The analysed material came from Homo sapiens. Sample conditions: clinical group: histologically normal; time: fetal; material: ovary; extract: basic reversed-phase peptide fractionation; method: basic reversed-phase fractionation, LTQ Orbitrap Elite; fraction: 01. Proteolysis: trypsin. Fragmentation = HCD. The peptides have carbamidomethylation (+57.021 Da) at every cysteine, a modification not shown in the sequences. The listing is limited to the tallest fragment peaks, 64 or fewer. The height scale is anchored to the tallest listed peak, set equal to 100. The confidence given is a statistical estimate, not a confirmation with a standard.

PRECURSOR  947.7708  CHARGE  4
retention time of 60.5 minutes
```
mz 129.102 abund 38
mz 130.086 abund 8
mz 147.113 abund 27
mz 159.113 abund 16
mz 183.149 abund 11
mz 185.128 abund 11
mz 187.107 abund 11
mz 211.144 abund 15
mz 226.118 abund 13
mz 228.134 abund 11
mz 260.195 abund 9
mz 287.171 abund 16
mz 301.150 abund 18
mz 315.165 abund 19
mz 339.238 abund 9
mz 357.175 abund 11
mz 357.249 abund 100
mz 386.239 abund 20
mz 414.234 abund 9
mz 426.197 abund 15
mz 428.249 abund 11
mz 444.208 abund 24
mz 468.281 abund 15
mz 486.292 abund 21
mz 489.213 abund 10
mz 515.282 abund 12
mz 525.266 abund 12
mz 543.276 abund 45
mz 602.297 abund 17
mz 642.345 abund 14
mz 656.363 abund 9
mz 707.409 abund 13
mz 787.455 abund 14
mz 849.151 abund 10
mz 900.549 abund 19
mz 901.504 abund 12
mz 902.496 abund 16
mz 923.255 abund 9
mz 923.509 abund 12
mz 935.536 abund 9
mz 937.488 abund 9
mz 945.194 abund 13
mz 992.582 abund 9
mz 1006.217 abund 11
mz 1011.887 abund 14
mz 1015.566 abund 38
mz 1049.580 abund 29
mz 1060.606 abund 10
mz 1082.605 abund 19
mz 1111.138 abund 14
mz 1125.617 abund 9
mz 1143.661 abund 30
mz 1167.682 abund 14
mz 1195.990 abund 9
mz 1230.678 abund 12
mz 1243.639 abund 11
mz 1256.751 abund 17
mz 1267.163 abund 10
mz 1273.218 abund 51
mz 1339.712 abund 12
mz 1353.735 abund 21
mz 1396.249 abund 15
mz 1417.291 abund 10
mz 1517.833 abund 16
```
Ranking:
1) VSGGLEVLAEKCPNLTHLNLSGNKIKDLSTIEPLK - 0.99
Molecular formula: C166H283N45O53S
Precursor mass error: -0.3 ppm
Explained intensity: 79%
Bonds covered: 22 of 34
Protein: Acidic leucine-rich nuclear phosphoprotein 32 family member A (ANP32A, P39687)
Residues: 76-110
Stretches of unproven order: V1-S2, A9-E10, P13-N14, H17-L18, N19-K24, S29-I31
Peak identities: [(129.102, "y1-H2O"), (130.086, "y1-NH3"), (147.113, "y1"), (159.113, "a2"), (183.149, "int PL-CO"), (185.128, "int LA"), (187.107, "b2"), (211.144, "int PL"), (226.118, "b3-H2O"), (228.134, "int NL"), (260.195, "y2"), (301.150, "b4"), (315.165, "int NLS"), (339.238, "y3-H2O"), (357.175, "int GGLE"), (357.249, "y3"), (386.239, "a5"), (414.234, "b5"), (428.249, "int LNLS"), (468.281, "y4-H2O"), (486.292, "y4"), (489.213, "int AEKC"), (515.282, "a6"), (525.266, "b6-H2O"), (543.276, "b6"), (642.345, "b7"), (707.409, "y19^3"), (787.455, "y7"), (849.151, "y23^3"), (900.549, "y8"), (902.496, "y24^3"), (935.536, "y17^2"), (937.488, "b10-H2O"), (945.194, "y25^3"), (1011.887, "y27^3"), (1015.566, "y9"), (1049.580, "y28^3"), (1060.606, "y19^2"), (1082.605, "y29^3"), (1111.138, "y20^2"), (1125.617, "y30^3"), (1143.661, "y10"), (1167.682, "y21^2"), (1243.639, "b12"), (1256.751, "y11"), (1273.218, "y23^2"), (1417.291, "y25^2")]